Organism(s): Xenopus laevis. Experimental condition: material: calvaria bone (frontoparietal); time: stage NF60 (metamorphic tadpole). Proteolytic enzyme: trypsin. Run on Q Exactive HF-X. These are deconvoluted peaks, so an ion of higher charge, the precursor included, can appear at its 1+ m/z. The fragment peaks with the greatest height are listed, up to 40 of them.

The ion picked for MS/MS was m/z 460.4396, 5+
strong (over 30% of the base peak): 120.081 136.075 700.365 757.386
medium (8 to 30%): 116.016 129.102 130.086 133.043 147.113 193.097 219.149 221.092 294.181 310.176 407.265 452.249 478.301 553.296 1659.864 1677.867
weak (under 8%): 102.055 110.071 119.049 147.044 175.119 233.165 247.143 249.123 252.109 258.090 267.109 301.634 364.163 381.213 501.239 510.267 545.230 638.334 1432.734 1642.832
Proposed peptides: {"VFEHNPVRPKPEETC(cam)ALFK": "90%"}
Mods: carbamidomethylation on C15; Elemental formula: C104H160N28O29S; Monoisotopic mass: 2297.1627 Da; Intensity explained: 39%; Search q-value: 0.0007; Observed mass: 2297.162 Da; Residues whose order the peaks leave open: V1-F2, E3-T14
Peak labels:
  147.113 y1
  294.181 y2
  407.265 y3
  478.301 y4
  638.334 y5
  247.143 b2
  129.102 y1-H2O
  130.086 y1-NH3
  1642.832 b14-H2O
  219.149 a2
  452.249 int(PKPE)
  102.055 imm E
  110.071 imm H
  120.081 imm F
  133.043 imm C(cam)